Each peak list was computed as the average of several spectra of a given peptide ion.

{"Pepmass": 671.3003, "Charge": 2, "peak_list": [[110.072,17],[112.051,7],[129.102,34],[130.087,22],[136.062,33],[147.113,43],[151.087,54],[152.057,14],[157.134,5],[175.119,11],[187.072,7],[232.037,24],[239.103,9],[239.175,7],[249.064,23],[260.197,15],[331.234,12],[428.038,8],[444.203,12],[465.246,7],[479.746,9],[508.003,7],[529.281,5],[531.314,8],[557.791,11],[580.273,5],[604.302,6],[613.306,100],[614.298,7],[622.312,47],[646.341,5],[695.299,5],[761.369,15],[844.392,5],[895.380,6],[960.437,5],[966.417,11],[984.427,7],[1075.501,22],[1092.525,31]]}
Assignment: EGVS(ph)KDDAEALK (confidence 99%)
Modified residues: phosphorylation on S4
Formula: C52H89N14O25P
Calculated mass: 1340.5861 Da
Matched intensity: 35%
Cleavages seen: 7 of 11
Protein match: Large ribosomal subunit protein bL12 (rplL, P0A7K2)
Location: 97-108
Taxon: Escherichia coli
Residues whose order the peaks leave open: E1-G2, V3-K5, A8-E9
What each peak is: 129.102 is y1-H2O; 130.087 is y1-NH3; 147.113 is y1; 187.072 is b2; 260.197 is y2; 331.234 is y3; 479.746 is y9-H3PO4^2; 529.281 is y10-H3PO4^2; 531.314 is y5; 557.791 is y11-H3PO4^2; 622.312 is parent-H3PO4^2; 646.341 is y6; 761.369 is y7; 984.427 is b10-H3PO4

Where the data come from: Sample from Escherichia coli. Ion dissociation was performed by HCD.